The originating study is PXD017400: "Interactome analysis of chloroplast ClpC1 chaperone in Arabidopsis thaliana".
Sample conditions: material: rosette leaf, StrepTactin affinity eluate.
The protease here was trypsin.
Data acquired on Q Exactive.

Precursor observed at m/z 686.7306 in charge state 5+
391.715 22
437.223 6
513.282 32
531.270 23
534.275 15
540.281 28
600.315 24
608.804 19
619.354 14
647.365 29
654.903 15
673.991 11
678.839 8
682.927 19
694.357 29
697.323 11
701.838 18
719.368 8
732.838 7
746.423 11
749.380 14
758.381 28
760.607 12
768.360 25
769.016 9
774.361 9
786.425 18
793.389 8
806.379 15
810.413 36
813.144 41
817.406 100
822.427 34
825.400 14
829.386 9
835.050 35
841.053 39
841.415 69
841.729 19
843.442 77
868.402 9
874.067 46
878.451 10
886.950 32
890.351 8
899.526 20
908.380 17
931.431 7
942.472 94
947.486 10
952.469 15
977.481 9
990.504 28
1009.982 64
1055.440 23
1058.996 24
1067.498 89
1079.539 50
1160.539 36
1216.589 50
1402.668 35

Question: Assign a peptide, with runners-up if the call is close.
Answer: YPIEHGIVSNWDDMEKIWHHTFYNELR - 99%

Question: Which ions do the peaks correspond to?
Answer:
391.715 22 unassigned
437.223 6 unassigned
513.282 32 y4-H2O
531.270 23 unassigned
534.275 15 unassigned
540.281 28 unassigned
600.315 24 unassigned
608.804 19 y9^2
619.354 14 unassigned
647.365 29 unassigned
654.903 15 unassigned
673.991 11 unassigned
678.839 8 unassigned
682.927 19 unassigned
694.357 29 y5
697.323 11 unassigned
701.838 18 y10^2
719.368 8 unassigned
732.838 7 unassigned
746.423 11 unassigned
749.380 14 y11-H2O^2
758.381 28 y11^2
760.607 12 unassigned
768.360 25 unassigned
769.016 9 unassigned
774.361 9 unassigned
786.425 18 unassigned
793.389 8 unassigned
806.379 15 unassigned
810.413 36 b7
813.144 41 unassigned
817.406 100 unassigned
822.427 34 y12^2
825.400 14 unassigned
829.386 9 unassigned
835.050 35 unassigned
841.053 39 y19^3
841.415 69 y6
841.729 19 unassigned
843.442 77 unassigned
868.402 9 unassigned
874.067 46 y20^3
878.451 10 unassigned
886.950 32 y13^2
890.351 8 unassigned
899.526 20 unassigned
908.380 17 unassigned
931.431 7 unassigned
942.472 94 y7
947.486 10 unassigned
952.469 15 y14^2
977.481 9 unassigned
990.504 28 unassigned
1009.982 64 y15^2
1055.440 23 unassigned
1058.996 24 unassigned
1067.498 89 y16^2
1079.539 50 y8
1160.539 36 y17^2
1216.589 50 y9
1402.668 35 y10

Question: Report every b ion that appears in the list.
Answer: b7.

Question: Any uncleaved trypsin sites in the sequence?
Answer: The chain stayed uncut after K16, which makes 1.

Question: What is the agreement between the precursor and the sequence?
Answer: Against the calculated m/z of 686.7280, the error is +3.8 ppm.